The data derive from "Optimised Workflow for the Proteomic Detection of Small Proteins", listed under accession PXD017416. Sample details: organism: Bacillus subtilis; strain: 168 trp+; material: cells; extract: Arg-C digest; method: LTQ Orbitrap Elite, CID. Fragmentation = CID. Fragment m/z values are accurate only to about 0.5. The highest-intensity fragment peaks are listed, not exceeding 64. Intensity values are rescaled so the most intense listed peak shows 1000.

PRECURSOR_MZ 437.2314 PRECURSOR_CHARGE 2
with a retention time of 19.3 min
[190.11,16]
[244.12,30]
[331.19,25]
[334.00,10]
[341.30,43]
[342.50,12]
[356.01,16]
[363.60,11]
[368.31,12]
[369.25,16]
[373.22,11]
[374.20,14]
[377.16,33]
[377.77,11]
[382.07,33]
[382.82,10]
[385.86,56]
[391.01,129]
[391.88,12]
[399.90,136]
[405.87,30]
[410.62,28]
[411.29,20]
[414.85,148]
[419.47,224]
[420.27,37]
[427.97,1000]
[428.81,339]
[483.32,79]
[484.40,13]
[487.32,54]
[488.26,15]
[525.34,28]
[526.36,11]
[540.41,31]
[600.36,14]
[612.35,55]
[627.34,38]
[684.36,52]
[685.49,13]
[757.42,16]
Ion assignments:
391.01	y5
391.88	y5 iso1
399.90	b9++
427.97	precursor-H2O++
483.32	b5
484.40	b5 iso1
487.32	y6-NH3
488.26	y6-NH3 iso1
540.41	b6
627.34	b7
684.36	b8
685.49	b8 iso1
Interpretation: VGRGIGSGNG
How sure: very strong, 98%
Chemical formula: C34H60N14O13; Mass error: +2.1 ppm; Intensity explained: 55%; Bond coverage: 5 of 9; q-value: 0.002; Neutral mass: 872.448 Da; Peptide ends: one end was not made by the enzyme; Order not shown by the fragments: V1-I5